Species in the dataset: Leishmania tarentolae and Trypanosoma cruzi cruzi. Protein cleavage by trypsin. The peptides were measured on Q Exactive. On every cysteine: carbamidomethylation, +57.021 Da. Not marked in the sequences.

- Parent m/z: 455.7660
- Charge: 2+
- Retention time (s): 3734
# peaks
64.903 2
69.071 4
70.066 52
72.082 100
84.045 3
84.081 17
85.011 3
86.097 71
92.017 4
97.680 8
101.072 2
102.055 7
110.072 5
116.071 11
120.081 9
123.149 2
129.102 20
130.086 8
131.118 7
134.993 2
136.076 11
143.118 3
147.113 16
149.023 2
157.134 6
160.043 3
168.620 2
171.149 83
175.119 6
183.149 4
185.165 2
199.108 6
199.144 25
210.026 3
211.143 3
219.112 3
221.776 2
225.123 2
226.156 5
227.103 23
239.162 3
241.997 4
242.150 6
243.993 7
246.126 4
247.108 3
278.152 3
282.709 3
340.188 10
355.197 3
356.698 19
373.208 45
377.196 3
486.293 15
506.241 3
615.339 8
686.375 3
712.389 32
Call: VVPELPEK [99%]
Modified residues: none; Calculated mass: 909.5171 Da; Error: +0.3 ppm; Bonds covered: 5 of 7; Source protein: Small ribosomal subunit protein mS41 (LtaPh_3306500, A0A640KQY2); Measured neutral mass: 909.517 Da; Residues whose order the peaks leave open: P6-E7
Assignments:
  147.113 y1
  373.208 y3
  486.293 y4
  615.339 y5
  712.389 y6
  356.698 y6^2
  199.144 b2
  129.102 y1-H2O
  130.086 y1-NH3
  355.197 y3-H2O
  171.149 a2
  183.149 internal LP-CO
  199.108 internal PE-CO
  211.143 internal LP
  227.103 internal PE
  340.188 internal PEL
  70.066 immonium P
  72.082 immonium V
  84.045 immonium E-H2O
  84.081 immonium K-NH3
  86.097 immonium L/I
  102.055 immonium E